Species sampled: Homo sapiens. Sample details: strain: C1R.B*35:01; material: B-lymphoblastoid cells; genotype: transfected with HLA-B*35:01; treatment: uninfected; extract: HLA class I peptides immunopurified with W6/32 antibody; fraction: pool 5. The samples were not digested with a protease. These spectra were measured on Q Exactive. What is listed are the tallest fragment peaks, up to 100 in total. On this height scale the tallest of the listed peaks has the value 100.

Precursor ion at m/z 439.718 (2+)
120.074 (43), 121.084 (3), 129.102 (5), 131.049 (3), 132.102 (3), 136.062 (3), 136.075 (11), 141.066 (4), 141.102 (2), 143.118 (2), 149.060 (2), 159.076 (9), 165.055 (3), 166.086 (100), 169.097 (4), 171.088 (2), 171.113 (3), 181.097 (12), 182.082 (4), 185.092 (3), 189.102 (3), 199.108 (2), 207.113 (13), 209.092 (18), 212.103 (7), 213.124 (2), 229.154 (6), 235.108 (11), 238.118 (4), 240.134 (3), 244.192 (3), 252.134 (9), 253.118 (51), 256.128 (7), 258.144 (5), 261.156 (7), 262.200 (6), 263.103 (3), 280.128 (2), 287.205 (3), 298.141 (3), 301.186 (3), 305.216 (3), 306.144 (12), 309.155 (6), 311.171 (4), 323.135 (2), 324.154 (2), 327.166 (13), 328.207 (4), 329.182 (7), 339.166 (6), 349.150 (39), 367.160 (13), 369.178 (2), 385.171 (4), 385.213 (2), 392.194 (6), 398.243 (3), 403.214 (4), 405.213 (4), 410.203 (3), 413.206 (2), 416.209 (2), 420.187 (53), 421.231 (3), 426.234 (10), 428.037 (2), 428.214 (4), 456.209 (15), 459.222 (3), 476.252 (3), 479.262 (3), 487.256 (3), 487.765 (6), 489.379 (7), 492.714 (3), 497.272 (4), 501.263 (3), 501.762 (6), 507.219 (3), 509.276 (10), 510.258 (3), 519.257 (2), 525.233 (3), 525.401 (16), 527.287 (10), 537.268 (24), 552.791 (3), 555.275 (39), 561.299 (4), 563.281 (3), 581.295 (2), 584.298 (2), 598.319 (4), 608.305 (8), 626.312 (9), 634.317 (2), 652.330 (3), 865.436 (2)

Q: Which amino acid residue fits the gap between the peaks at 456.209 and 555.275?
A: Difference 99.066, in line with valine (V) (residue mass 99.068).

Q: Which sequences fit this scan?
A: EPASAVASF
Confidence: 0.99
Not ruled out: none

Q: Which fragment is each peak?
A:
141.066,internal AS-H2O
141.102,internal PA-CO
143.118,internal AV-CO
159.076,internal AS
166.086,y1
169.097,internal PA
171.113,internal AV
199.108,a2
209.092,b2-H2O
235.108,y2-H2O
238.118,internal PAS-H2O
240.134,internal SAV-H2O
253.118,y2
256.128,internal PAS
258.144,internal SAV
280.128,b3-H2O
298.141,b3
306.144,y3-H2O
324.154,y3
327.166,internal PASA
329.182,internal ASAV
367.160,b4-H2O
385.171,b4
405.213,y4-H2O
426.234,internal PASAV
428.214,a5
456.209,b5
476.252,y5-H2O
497.272,internal PASAVA
537.268,b6-H2O
555.275,b6
563.281,y6-H2O
581.295,y6
598.319,a7
608.305,b7-H2O
626.312,b7
634.317,y7-H2O
652.330,y7

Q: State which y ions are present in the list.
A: y1, y2, y3, y6 and y7.

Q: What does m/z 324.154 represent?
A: The peak at m/z 324.154 belongs to y3, i.e. the last 3 residues (ASF), charge 1+.